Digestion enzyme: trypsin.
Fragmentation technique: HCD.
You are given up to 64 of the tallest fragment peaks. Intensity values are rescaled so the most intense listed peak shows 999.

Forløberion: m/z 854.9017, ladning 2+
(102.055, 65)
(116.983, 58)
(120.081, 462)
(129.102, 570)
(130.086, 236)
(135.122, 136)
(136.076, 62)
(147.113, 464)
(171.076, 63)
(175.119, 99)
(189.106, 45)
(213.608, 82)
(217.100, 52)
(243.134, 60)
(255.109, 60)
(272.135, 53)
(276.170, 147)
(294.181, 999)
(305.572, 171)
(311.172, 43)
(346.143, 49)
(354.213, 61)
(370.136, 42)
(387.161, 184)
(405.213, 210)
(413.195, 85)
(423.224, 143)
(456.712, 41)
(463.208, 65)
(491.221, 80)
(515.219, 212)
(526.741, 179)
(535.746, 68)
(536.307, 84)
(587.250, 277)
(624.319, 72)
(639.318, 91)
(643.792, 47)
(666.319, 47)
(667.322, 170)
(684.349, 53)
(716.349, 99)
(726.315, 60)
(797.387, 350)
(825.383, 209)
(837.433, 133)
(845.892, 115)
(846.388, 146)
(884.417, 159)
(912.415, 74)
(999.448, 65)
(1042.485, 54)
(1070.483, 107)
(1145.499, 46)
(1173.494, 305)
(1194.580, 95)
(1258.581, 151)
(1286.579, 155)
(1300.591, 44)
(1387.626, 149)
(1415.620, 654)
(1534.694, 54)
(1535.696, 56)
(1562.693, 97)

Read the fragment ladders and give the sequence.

Neutral mass 1707.789 Da (precursor m/z 854.9017, 2+).

y-ion series, C-terminus onward, starting at 19.018 (water plus a proton):
y1 147.113: +128.095 = K
y2 294.181: +147.068 = F
y3 423.224: +129.043 = E
y4 536.307: +113.083 = L/I
y5 639.318: +103.011 = C
y7 797.387: +158.069 = a mass that would fit A + S, or G + T
y8 884.417: +87.030 = S
y(n) 1194.580: +310.163 = residues not identified by this step
From the last y ion to the intact peptide (MH+): 514.22 = residues not identified by this step

b series from the N-terminal end, starting value H+ (1.007):
b2 272.135: +271.128 = a mass that would fit D + R
b3 387.161: +115.026 = D
b4 515.219: +128.058 = Q
b6 726.315: +211.096 = a mass that would fit N + P
b7 825.383: +99.068 = V
b8 912.415: +87.032 = S
b9 999.448: +87.033 = S
b10 1070.483: +71.035 = A
b11 1173.494: +103.011 = C
b12 1286.579: +113.085 = L/I
b13 1415.620: +129.041 = E
b14 1562.693: +147.073 = F
Remaining mass between the last b ion and MH+ - H2O: 128.09 = K

Result: {271.128}DQ{211.096}VSSACLEFK, incomplete where a mass is shown. Mass does not tell L from I, so L stands for either.

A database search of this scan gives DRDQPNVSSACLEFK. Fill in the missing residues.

- DR: calculated 271.128, observed 271.128
- PN: calculated 211.096, observed 211.096
Its calculated mass is 1707.789 Da, and the precursor gives 1707.789.

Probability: 0.99
Annotated peaks: {"102.055": "imm. E", "120.081": "imm. F", "129.102": "y1-H2O+", "130.086": "y1-NH3+", "147.113": "y1+", "189.106": "int CL-CO", "217.100": "int CL", "243.134": "int LE", "255.109": "b2-NH3+", "272.135": "b2+", "276.170": "y2-H2O+", "294.181": "y2+", "311.172": "int PNV", "346.143": "int CLE", "370.136": "b3-NH3+", "387.161": "b3+", "405.213": "y3-H2O+", "413.195": "b7++", "423.224": "y3+", "456.712": "b8++", "491.221": "b9-H2O++", "515.219": "b4+", "526.741": "b10-H2O++", "535.746": "b10++", "536.307": "y4+", "587.250": "b11++", "639.318": "y5+", "643.792": "b12++", "726.315": "b6+", "797.387": "y7+", "825.383": "b7+", "845.892": "prec-H2O++", "846.388": "prec-NH3++", "884.417": "y8+", "912.415": "b8+", "999.448": "b9+", "1042.485": "a10+", "1070.483": "b10+", "1145.499": "a11+", "1173.494": "b11+", "1194.580": "y11+", "1258.581": "a12+", "1286.579": "b12+", "1387.626": "a13+", "1415.620": "b13+", "1534.694": "a14+", "1535.696": "a14+ isotope", "1562.693": "b14+"}